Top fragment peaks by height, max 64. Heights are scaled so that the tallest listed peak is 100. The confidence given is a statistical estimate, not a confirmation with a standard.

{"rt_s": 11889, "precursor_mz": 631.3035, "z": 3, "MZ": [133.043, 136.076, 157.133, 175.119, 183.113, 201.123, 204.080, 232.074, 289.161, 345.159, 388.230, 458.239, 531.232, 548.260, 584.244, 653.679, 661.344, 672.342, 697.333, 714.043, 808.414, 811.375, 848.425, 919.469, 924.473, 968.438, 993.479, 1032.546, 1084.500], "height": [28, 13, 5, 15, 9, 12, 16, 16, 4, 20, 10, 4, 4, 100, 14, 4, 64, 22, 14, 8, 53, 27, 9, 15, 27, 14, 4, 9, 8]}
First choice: ADM[Oxidation]HLLGGLC[Carbamidomethyl]FIC[Carbamidomethyl]VNR [75%]; or SDMHLLGGLC[Carbamidomethyl]FIC[Carbamidomethyl]VNR [15%]
Neutral mass: 1890.889 Da
Assignments for the first candidate: 133.043 is imm C(cam) | 175.119 is y1 | 289.161 is y2 | 388.230 is y3 | 531.232 is y4-NH3 | 548.260 is y4 | 584.244 is b5 | 661.344 is y5 | 697.333 is b6 | 808.414 is y6 | 811.375 is b8 | 968.438 is y7 | 1084.500 is b10

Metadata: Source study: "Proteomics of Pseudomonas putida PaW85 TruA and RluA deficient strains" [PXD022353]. The sample originates from Pseudomonas putida KT2440. Experimental condition: strain: PaW85 (KT2440 isogenic); material: whole cells; genotype: rluA deletion; medium: M9 glucose + casamino acids; time: mid-log phase. Digested with trypsin. MS used: LTQ Orbitrap XL.